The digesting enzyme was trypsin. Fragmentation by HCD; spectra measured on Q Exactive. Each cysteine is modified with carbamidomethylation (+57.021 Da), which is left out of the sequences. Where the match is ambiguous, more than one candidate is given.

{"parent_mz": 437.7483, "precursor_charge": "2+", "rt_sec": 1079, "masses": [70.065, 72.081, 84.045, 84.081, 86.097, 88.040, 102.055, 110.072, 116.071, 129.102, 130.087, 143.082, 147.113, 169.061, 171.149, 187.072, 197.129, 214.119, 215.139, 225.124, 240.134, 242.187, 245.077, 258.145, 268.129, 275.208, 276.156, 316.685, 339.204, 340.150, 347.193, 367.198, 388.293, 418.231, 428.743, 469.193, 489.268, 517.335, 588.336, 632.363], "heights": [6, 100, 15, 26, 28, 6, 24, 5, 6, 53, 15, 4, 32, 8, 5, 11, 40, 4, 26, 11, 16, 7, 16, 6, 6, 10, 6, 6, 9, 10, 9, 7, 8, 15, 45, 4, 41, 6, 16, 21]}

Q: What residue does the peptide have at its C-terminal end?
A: K (lysine).

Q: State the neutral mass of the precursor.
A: It comes to 873.482 Da, via (m/z − 1.00728) × 2.

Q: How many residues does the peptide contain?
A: Peptide length = 7 residues.

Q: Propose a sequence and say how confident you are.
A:
- ELDELKK	almost certain, 99%

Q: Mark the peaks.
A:
147.113: y1+
275.208: y2+
388.293: y3+
517.335: y4+
632.363: y5+
316.685: y5++
129.102: y1-H2O+
130.087: y1-NH3+
225.124: b2-H2O+
340.150: b3-H2O+
469.193: b4-H2O+
102.055: a1+
215.139: a2+
428.743: precursor-H2O++
84.045: E-H2O immonium
84.081: K-NH3 immonium
86.097: L/I immonium
88.040: D immonium
Likely also present: EGVVAAAEK, 2+, precursor 437.24. Ions: b2+ 187.072, y2+ 276.156, y3+ 347.193, y4+ 418.231, y5+ 489.268, y6+ 588.336